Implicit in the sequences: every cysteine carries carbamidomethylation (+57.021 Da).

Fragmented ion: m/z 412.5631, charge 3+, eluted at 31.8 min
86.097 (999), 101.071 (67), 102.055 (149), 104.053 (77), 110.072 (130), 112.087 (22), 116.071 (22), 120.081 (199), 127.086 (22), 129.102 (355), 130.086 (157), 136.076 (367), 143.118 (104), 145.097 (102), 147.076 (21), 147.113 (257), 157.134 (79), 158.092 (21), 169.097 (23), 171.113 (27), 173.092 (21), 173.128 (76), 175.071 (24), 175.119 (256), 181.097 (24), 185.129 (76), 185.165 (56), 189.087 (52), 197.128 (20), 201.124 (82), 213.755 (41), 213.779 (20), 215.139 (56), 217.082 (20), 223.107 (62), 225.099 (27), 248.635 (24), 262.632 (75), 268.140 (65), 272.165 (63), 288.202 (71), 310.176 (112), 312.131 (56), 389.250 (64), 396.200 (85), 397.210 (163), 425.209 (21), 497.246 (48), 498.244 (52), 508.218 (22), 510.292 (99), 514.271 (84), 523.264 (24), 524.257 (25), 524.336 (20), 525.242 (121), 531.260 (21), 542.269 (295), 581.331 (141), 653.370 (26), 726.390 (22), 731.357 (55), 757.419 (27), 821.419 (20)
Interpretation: QRQEIALSYK [0.99]
Modifications: none
Chemical formula: C54H90N16O17
Theoretical neutral mass: 1234.6670 Da
Backbone bonds with an ion: 6 of 9
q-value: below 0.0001
Labelled peaks: immonium L/I 86.097, a1 101.071, immonium E 102.055, immonium R-NH3 112.087, y1-H2O 129.102, y1-NH3 130.086, immonium Y 136.076, y2-NH3++ 147.076, y1 147.113, internal-IA-CO 157.134, internal-LS-CO 173.128, internal-IA 185.129, internal-LS 201.124, b4-H2O++ 262.632, b2-NH3 268.140, y2 310.176, b3-NH3 396.200, y3 397.210, y4 510.292, a4 514.271, b4-H2O 524.257, b4-NH3 525.242, b4 542.269, y5 581.331, b6 726.390

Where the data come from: The biological source of the sample is Dreissena polymorpha. The peptides come from proteins digested with trypsin. These spectra were measured on Q Exactive.